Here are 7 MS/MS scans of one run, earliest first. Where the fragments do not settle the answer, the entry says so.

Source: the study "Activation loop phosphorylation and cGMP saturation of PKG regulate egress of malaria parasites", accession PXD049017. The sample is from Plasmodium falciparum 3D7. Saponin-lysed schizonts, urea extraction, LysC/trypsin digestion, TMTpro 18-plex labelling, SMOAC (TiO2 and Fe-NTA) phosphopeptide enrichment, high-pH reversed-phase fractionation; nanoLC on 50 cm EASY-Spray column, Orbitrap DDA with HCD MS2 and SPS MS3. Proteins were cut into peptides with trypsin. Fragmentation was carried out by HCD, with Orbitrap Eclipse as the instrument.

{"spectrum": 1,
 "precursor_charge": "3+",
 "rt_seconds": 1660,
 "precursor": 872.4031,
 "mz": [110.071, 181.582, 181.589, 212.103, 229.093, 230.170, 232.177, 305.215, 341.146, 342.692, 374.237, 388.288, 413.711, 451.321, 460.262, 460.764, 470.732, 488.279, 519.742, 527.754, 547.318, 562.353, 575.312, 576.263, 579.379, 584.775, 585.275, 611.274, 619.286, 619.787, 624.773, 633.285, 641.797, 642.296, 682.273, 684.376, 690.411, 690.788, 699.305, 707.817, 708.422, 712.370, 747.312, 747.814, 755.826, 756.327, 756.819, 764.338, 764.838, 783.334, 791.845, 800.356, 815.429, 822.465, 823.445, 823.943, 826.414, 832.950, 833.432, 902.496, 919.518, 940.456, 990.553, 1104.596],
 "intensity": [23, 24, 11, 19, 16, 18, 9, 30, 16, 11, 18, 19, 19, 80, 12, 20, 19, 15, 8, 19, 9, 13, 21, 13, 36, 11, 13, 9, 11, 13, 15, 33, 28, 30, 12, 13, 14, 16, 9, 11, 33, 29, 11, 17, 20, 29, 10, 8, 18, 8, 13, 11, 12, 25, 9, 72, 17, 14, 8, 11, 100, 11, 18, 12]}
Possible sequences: {"[+304.2071]-S[+79.9663]NSHNNNNNMNAPNEQK[+304.2071]": 0.90, "[+304.2071]-SNS[+79.9663]HNNNNNMNAPNEQK[+304.2071]": 0.05}
The peaks do not settle the modification site.
Molecular formula: C89[13C]14H166N31[15N]4O40PS | Theoretical neutral mass: 2614.1841 Da | Intensity explained: 58% | Protein: Uncharacterized protein (PF3D7_1207000, Q8I5X5) | Position in protein: 2522-2538
Peak assignments (best match):
110.071 → Imm-H
212.103 → internal PN
229.093 → internal NN
305.215 → tag ion
341.146 → internal PNE
413.711 → b(5)-H3PO4++
451.321 → y(1)
460.262 → y(5)++
470.732 → b(6)-H3PO4++
488.279 → b(2)-H3PO4
527.754 → b(7)-H3PO4++
562.353 → y(2)-NH3
575.312 → b(3)-H3PO4
579.379 → y(2)
584.775 → b(8)-H3PO4++
585.275 → b(8)-H3PO4++ iso1
641.797 → b(9)-H3PO4++
642.296 → b(9)-H3PO4++ iso1
682.273 → b(9)-NH3++
690.411 → y(3)-H2O
690.788 → b(9)++
708.422 → y(3)
712.370 → b(4)-H3PO4
764.338 → b(11)-H3PO4++
822.465 → y(4)
826.414 → b(5)-H3PO4
902.496 → y(5)-NH3
919.518 → y(5)
940.456 → b(6)-H3PO4
990.553 → y(6)
1104.596 → y(7)

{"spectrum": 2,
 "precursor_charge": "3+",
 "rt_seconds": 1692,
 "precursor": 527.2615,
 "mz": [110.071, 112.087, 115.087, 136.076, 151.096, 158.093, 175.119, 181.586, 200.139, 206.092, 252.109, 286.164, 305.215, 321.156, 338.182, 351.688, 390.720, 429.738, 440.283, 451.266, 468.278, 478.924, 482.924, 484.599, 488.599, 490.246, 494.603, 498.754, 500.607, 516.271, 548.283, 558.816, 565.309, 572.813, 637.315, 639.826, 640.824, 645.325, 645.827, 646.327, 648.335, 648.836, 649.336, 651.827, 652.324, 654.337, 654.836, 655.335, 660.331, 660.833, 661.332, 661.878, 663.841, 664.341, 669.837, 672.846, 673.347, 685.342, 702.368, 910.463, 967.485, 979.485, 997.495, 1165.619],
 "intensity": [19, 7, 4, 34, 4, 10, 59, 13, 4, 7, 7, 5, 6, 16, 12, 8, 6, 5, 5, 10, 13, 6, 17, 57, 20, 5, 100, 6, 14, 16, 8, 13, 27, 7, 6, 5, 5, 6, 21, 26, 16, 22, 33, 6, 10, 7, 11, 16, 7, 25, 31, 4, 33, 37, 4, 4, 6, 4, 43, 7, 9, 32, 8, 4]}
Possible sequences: {"[+304.2071]-YS[+79.9663]SRHNIYR": 0.60, "[+304.2071]-YSS[+79.9663]RHNIYR": 0.40}
The peaks do not settle the modification site.
Protein: Protein serine/threonine kinase-1 (PF3D7_1445400, Q8IL19) | Position in protein: 235-243
Peak assignments (best match):
110.071 → Imm-H
112.087 → Imm-R-NH3
136.076 → Imm-Y
158.093 → y(1)-NH3
175.119 → y(1)
252.109 → internal HN
305.215 → tag ion
321.156 → y(2)-NH3
338.182 → y(2)
351.688 → y(5)++
390.720 → b(4)-H3PO4++
429.738 → y(6)++
440.283 → a(1)
451.266 → y(3)
468.278 → b(1)
494.603 → precursor-H3PO4+++
516.271 → b(6)-H3PO4++
548.283 → y(4)-NH3
565.309 → y(4)
572.813 → b(7)-H3PO4++
685.342 → y(5)-NH3
702.368 → y(5)

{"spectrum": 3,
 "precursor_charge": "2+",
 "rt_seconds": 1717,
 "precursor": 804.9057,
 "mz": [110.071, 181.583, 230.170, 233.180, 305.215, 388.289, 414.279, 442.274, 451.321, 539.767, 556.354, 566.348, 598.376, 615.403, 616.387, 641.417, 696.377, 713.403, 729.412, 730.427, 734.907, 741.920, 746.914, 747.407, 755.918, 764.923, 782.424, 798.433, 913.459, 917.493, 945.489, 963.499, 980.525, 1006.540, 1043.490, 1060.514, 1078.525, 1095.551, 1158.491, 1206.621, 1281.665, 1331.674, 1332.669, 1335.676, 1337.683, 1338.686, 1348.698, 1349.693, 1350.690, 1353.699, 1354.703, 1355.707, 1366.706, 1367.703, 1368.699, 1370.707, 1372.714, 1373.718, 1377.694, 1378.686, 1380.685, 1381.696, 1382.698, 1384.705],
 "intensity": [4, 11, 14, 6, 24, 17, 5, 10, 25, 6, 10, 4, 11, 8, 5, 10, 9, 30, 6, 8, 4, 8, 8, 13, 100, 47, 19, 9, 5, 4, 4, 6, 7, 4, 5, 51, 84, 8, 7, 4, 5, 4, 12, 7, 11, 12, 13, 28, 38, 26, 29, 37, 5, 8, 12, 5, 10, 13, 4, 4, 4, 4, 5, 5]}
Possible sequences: {"[+304.2071]-HRDS[+79.9663]YDK[+304.2071]": 0.99}
Molecular formula: C54[13C]14H108N15[15N]4O23P | Theoretical neutral mass: 1607.7954 Da | Intensity explained: 35% | Protein: RNA-binding protein, putative (PF3D7_1110400, Q8IIQ7) | Position in protein: 1334-1340
Peak assignments:
110.071 → Imm-H
305.215 → tag ion
414.279 → a(1)
442.274 → b(1)
451.321 → y(1)
566.348 → y(2)
598.376 → b(2)
696.377 → b(3)-NH3
713.403 → b(3)
729.412 → y(3)
755.918 → precursor-H3PO4++
782.424 → b(4)-H3PO4
798.433 → y(4)-H3PO4
913.459 → y(5)-H3PO4
945.489 → b(5)-H3PO4
1060.514 → b(6)-H3PO4
1158.491 → b(6)

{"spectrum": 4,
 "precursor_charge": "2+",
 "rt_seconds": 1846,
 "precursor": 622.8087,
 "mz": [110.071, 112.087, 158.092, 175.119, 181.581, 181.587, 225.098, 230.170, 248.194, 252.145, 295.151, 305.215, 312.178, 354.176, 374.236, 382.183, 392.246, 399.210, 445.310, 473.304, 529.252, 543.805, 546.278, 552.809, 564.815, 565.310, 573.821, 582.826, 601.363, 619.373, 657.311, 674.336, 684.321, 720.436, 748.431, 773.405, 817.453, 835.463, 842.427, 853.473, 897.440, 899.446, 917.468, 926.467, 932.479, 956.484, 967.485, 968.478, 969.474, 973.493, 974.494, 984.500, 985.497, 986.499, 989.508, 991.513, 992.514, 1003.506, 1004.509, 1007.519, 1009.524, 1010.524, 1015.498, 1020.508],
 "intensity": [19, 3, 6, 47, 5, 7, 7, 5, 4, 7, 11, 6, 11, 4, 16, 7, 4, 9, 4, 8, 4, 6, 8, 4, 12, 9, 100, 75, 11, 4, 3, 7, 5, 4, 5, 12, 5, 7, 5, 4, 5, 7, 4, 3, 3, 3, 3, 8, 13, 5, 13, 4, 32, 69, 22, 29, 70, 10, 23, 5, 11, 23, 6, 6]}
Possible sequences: {"[+304.2071]-S[+79.9663]VQFSHR": 0.99}
Molecular formula: C45[13C]7H83N14[15N]2O17P | Theoretical neutral mass: 1243.6035 Da | Intensity explained: 33% | Protein: NE-rich protein (PF3D7_0723800, Q8IBL5) | Position in protein: 463-469
Peak assignments:
110.071 → Imm-H
112.087 → Imm-R-NH3
158.092 → y(1)-NH3
175.119 → y(1)
295.151 → y(2)-NH3
305.215 → tag ion
312.178 → y(2)
382.183 → y(3)-NH3
399.210 → y(3)
473.304 → b(2)-H3PO4
529.252 → y(4)-NH3
546.278 → y(4)
573.821 → precursor-H3PO4++
601.363 → b(3)-H3PO4
657.311 → y(5)-NH3
674.336 → y(5)
748.431 → b(4)-H3PO4
773.405 → y(6)
835.463 → b(5)-H3PO4

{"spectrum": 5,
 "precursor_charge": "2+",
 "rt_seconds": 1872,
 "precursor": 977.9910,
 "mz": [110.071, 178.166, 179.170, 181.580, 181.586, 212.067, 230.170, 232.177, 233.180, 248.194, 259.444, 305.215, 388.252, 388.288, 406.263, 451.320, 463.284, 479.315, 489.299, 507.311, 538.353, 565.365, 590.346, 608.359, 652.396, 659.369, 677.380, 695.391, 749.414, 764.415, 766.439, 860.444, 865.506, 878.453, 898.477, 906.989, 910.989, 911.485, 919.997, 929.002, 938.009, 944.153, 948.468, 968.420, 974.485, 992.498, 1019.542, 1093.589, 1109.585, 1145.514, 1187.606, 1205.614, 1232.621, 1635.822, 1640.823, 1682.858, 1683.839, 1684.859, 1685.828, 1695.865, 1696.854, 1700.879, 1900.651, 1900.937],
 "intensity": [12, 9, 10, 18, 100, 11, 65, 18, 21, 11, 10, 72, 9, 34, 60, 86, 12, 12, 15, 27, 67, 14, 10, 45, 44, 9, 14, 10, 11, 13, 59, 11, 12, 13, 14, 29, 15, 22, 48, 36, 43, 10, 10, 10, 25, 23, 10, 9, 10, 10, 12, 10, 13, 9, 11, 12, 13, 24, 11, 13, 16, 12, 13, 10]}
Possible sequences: {"[+304.2071]-TTTSS[+79.9663]NNVNNSK[+304.2071]": 0.95}
Molecular formula: C64[13C]14H134N19[15N]4O32P | Theoretical neutral mass: 1953.9654 Da | Intensity explained: 45% | Protein: DNA topoisomerase 2 (PF3D7_1433500, Q8ILC8) | Position in protein: 1266-1277
Peak assignments:
305.215 → tag ion
406.263 → b(1)
451.320 → y(1)
479.315 → a(2)
489.299 → b(2)-H2O
507.311 → b(2)
538.353 → y(2)
590.346 → b(3)-H2O
608.359 → b(3)
652.396 → y(3)
677.380 → b(4)-H2O
695.391 → b(4)
749.414 → y(4)-NH3
764.415 → b(5)-H3PO4
766.439 → y(4)
865.506 → y(5)
878.453 → b(6)-H3PO4
929.002 → precursor-H3PO4++
992.498 → b(7)-H3PO4
1093.589 → y(7)
1205.614 → b(9)-H3PO4

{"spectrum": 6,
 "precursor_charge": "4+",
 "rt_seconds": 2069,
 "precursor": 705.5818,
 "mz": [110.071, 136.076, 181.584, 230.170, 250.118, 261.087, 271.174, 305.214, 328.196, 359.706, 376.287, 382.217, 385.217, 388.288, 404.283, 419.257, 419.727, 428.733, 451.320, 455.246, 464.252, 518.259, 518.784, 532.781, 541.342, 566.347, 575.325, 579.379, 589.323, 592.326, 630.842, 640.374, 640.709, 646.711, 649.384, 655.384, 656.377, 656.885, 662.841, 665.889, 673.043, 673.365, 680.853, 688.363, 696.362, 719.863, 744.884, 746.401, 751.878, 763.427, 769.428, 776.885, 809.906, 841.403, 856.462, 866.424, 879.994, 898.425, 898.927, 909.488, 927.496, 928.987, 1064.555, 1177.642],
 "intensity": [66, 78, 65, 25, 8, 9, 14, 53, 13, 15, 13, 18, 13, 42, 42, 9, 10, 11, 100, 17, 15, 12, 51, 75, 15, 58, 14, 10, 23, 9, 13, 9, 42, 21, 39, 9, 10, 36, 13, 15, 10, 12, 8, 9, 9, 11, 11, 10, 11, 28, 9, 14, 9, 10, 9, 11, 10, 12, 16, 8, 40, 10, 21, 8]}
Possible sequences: {"[+304.2071]-VHNNSAHIM[+15.9949]NNENYNT[+79.9663]DK[+304.2071]": 0.99}
Molecular formula: C102[13C]14H182N31[15N]4O42PS | Theoretical neutral mass: 2818.2991 Da | Intensity explained: 63% | Protein: NTF2 domain-containing protein (PF3D7_1423700, Q8ILL5) | Position in protein: 683-700
Peak assignments:
110.071 → Imm-H
136.076 → Imm-Y
271.174 → b(2)++
305.214 → tag ion
328.196 → b(3)++
376.287 → a(1)
382.217 → y(4)-H3PO4++
385.217 → b(4)++
404.283 → b(1)
419.727 → b(5)-H2O++
428.733 → b(5)++
451.320 → y(1)
455.246 → b(6)-H2O++
464.252 → b(6)++
518.259 → b(11)+++
532.781 → b(7)++
541.342 → b(2)
566.347 → y(2)
589.323 → b(8)++
649.384 → y(3)-H3PO4
655.384 → b(3)
662.841 → b(9)++
719.863 → b(10)++
763.427 → y(4)-H3PO4
769.428 → b(4)
776.885 → b(11)++
841.403 → b(12)++
856.462 → b(5)
898.425 → b(13)++
898.927 → b(13)++ iso1
909.488 → b(6)-H2O
927.496 → b(6)
1064.555 → b(7)
1177.642 → b(8)

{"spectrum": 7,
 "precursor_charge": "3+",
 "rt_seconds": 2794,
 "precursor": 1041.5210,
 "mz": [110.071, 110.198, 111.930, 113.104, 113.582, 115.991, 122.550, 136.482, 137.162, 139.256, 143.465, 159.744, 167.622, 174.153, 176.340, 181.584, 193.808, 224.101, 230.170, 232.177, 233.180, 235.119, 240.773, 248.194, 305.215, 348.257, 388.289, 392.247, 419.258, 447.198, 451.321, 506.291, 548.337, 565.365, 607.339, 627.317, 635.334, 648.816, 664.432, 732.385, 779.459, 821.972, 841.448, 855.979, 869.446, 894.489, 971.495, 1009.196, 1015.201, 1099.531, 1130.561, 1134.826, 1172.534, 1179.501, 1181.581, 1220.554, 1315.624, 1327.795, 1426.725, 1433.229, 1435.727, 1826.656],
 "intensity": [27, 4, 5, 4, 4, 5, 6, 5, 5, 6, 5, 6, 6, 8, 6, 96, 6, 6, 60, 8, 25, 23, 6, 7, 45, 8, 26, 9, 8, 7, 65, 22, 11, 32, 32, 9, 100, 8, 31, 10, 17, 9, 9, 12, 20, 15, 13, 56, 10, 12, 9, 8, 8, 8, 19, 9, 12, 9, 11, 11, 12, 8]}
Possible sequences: {"[+304.2071]-SNEPHTETNSS[+79.9663]IDK[+304.2071]DDVNK[+304.2071]": 0.35, "[+304.2071]-SNEPHTETNS[+79.9663]SIDK[+304.2071]DDVNK[+304.2071]": 0.25, "[+304.2071]-SNEPHT[+79.9663]ETNSSIDK[+304.2071]DDVNK[+304.2071]": 0.20, "[+304.2071]-SNEPHTET[+79.9663]NSSIDK[+304.2071]DDVNK[+304.2071]": 0.15}
The peaks do not settle the modification site.
Protein: Multidrug resistance protein 2 (PF3D7_1447900, Q8IKZ6) | Position in protein: 925-943
Peak assignments (best match):
110.071 → Imm-H
235.119 → internal PH
305.215 → tag ion
392.247 → b(1)
451.321 → y(1)
506.291 → b(2)
548.337 → y(2)-NH3
565.365 → y(2)
607.339 → a(3)
635.334 → b(3)
648.816 → b(9)-H2O++
664.432 → y(3)
732.385 → b(4)
779.459 → y(4)
841.448 → a(5)
855.979 → y(10)-H3PO4++
869.446 → b(5)
894.489 → y(5)
1099.531 → b(7)